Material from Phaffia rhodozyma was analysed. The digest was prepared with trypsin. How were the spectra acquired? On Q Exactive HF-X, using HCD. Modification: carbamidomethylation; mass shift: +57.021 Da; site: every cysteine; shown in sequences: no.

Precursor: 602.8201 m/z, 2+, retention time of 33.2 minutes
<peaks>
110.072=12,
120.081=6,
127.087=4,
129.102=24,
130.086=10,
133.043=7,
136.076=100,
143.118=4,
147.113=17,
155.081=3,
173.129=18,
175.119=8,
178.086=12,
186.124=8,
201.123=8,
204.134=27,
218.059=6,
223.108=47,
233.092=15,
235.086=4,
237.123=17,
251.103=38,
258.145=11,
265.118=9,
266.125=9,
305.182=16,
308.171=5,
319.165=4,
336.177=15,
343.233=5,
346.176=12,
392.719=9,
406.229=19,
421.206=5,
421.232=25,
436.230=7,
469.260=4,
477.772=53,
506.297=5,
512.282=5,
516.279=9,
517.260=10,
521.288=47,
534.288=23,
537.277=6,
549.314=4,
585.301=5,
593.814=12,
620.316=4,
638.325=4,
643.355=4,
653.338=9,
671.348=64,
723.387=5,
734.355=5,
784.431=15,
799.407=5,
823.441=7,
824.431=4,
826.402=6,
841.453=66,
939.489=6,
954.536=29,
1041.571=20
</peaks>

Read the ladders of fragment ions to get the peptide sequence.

The precursor at m/z 602.8201, charge 2+, has a neutral mass of 1203.626 Da.

y series, C-terminal residue first, counted from water plus a proton (19.018):
y1 147.113: +128.095 = K
y2 204.134: +57.021 = G
y3 305.182: +101.048 = T
y4 406.229: +101.047 = T
y? 784.431: +378.202 = a gap (residues unknown)
y? 841.453: +57.022 = G
y? 954.536: +113.083 = L/I
y? 1041.571: +87.035 = S
Step from the last y ion to MH+: 163.06 = Y

Reading from the N-terminal end, the b series starts at a proton (1.007):
b2 251.103: +250.096 = maybe S + Y; order not shown
b4 421.206: +170.103 = maybe A + V, or G + L/I; order not shown
b5 534.288: +113.082 = L/I
b6 671.348: +137.060 = H
b7 799.407: +128.059 = Q

The peptide YSLGLHQTTGK is the match, with a theoretical mass of 1203.625 Da. Telling L from I takes more than these masses.

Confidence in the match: confident
Marked peaks: 136.076 is imm. Y; 841.453 is y8; 671.348 is b6; 477.772 is y9 2+; 223.108 is a2; 521.288 is y10 2+; 251.103 is b2; 954.536 is y9; 204.134 is y2; 421.232 is y8 2+; 129.102 is y1-H2O; 534.288 is b5; 1041.571 is y10; 406.229 is y4; 173.129 is int. SL-CO; 147.113 is y1; 305.182 is y3; 233.092 is b2-H2O; 336.177 is b6 2+; 784.431 is y7; 346.176 is b3-H2O; 110.072 is imm. H; 593.814 is p-H2O 2+; 258.145 is int. SLG; 130.086 is y1-NH3; 517.260 is y5-NH3; 516.279 is b5-H2O; 266.125 is int. HQ; 653.338 is b6-H2O; 392.719 is y7 2+; 201.123 is int. SL; 186.124 is y2-H2O; 823.441 is y8-H2O; 436.230 is int. GLHQ; 506.297 is a5; 308.171 is int. GLH; 512.282 is y10-H2O 2+; 799.407 is b7; 421.206 is b4; 643.355 is a6; 469.260 is y9-NH3 2+; 824.431 is y8-NH3